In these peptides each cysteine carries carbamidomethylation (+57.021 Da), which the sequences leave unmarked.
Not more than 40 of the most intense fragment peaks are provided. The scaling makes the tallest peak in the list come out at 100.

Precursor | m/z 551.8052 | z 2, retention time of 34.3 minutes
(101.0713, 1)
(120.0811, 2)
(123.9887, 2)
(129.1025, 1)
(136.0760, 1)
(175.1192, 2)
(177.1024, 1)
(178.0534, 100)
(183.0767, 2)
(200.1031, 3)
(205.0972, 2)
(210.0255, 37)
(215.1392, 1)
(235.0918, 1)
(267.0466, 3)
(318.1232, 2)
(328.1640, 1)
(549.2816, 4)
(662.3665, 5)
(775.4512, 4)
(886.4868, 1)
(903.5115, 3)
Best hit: AQQLITICR
ID confidence: very likely, 90%
Next best: none close
Calculated mass: 1101.5965 Da | Mass error: -0.6 ppm | Share of listed intensity explained: 16% | Cleavages seen: 5 of 8 | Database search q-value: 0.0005 | Source protein: Coatomer subunit alpha (Copa, Q8CIE6) | Position in protein: 1050-1058 | Neutral mass: 1101.596 Da | Residues whose order the peaks leave open: A1-Q2, T6-C8
Ions assigned:
  101.0713 imm Q
  175.1192 y1
  183.0767 b2-NH3
  200.1031 b2
  318.1232 y2-NH3
  328.1640 b3
  549.2816 y4
  662.3665 y5
  775.4512 y6
  886.4868 y7-NH3
  903.5115 y7

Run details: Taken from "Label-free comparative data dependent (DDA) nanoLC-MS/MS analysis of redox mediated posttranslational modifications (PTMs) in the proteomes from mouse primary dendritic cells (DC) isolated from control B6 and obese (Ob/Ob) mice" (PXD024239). The origin of the sample is Mus musculus. The study asks whether obesity and type 2 diabetes-like metabolic conditions increase glycation, glycoxidation and carbonylation of proteins in antigen presenting cells. Dendritic cells were isolated from leptin-deficient Ob/Ob mice and age-matched C57BL/6 controls in biological triplicates, and label-free bottom-up proteomics mapped redox-mediated post-translational modifications. The peptides result from digestion with trypsin. Recorded on Q Exactive HF.